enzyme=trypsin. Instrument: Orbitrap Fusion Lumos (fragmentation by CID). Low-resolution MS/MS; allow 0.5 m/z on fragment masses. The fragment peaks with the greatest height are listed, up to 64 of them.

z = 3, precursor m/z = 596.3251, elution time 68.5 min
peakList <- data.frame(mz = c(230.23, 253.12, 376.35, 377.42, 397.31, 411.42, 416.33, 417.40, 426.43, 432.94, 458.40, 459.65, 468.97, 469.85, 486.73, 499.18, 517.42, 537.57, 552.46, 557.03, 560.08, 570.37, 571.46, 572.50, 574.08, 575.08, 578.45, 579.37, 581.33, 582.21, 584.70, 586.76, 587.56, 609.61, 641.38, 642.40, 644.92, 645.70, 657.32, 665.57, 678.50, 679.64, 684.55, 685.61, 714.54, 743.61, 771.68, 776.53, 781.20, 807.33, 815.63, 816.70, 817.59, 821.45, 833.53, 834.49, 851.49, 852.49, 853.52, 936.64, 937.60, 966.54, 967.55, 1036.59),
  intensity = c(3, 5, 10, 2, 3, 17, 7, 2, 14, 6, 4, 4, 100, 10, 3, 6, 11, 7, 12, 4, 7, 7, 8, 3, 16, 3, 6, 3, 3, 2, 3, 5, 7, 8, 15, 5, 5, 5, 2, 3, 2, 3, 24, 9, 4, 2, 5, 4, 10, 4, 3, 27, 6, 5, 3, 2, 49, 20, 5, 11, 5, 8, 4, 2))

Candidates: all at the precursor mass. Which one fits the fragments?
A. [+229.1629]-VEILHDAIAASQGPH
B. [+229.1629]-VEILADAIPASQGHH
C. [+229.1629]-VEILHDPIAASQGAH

C

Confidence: 99%
Peak identities:
411.42 b5^2+
426.43 y9^2+
458.40 b2
468.97 b6^2+
517.42 b7^2+
552.46 y11^2+
570.37 y6
571.46 b3
572.50 b3 iso1
574.08 b8^2+
641.38 y7
642.40 y7 iso1
644.92 b10^2+
665.57 y13^2+
684.55 b4
685.61 b4 iso1
781.20 b13^2+
816.70 b14^2+
833.53 y9-18
851.49 y9
852.49 y9 iso1
936.64 b6
937.60 b6 iso1
966.54 y10
967.55 y10 iso1